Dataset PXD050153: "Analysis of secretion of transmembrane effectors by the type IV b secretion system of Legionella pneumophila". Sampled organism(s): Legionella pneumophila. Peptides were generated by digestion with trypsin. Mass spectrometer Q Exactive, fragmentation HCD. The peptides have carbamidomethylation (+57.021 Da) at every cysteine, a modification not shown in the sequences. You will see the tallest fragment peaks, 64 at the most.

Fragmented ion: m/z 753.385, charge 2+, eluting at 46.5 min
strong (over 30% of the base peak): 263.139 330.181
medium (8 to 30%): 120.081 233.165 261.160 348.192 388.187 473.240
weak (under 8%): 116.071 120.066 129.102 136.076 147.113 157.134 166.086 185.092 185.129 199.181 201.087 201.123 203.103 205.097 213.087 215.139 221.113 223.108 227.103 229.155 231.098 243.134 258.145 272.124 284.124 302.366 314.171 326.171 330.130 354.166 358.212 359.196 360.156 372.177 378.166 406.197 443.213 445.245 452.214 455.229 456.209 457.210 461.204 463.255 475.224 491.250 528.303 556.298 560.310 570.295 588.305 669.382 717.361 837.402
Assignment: IAEELIFGPESVTT
Certainty: likely
Competing matches: none
Precursor neutral mass: 1504.755 Da
Ion assignments:
120.066	y1
120.081	immonium F
157.134	a2
185.129	b2
203.103	y2-H2O
221.113	y2
314.171	b3
443.213	b4
528.303	a5
556.298	b5
669.382	b6
837.402	y8